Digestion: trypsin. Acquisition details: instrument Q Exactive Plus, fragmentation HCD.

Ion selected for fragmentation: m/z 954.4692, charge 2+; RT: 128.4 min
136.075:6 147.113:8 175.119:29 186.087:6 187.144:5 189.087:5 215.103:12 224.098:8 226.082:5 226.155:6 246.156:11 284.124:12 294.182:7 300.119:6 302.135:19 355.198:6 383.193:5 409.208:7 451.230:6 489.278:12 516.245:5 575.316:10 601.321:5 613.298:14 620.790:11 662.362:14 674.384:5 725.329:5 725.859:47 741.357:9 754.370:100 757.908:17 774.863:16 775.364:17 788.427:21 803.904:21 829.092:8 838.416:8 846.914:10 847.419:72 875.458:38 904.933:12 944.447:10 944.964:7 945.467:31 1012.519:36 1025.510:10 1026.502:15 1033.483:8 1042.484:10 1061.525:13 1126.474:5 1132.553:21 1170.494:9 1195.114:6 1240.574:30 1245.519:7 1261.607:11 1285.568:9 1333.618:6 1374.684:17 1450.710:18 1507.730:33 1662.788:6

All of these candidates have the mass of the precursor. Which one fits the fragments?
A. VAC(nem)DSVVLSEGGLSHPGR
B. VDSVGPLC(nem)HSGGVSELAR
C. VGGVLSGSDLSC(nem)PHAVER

Selected: B, VDSVGPLC(nem)HSGGVSELAR. Matching b and y ions: 2 for A, 21 for B and 2 for C.

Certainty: 99%
Interpreted peaks: y1 (175.119); b2 (215.103); y2 (246.156); b3-H2O (284.124); b3 (302.135); b4-H2O (383.193); y5 (575.316); y11^2 (620.790); y6 (674.384); y13^2 (725.859); y14^2 (754.370); y8 (788.427); y15^2 (803.904); y16-H2O^2 (838.416); y16^2 (847.419); y9 (875.458); y17^2 (904.933); prec-H2O^2 (945.467); y10 (1012.519); b9 (1033.483); y11 (1240.574); b13 (1333.618); y13 (1450.710); y14 (1507.730); b16 (1662.788)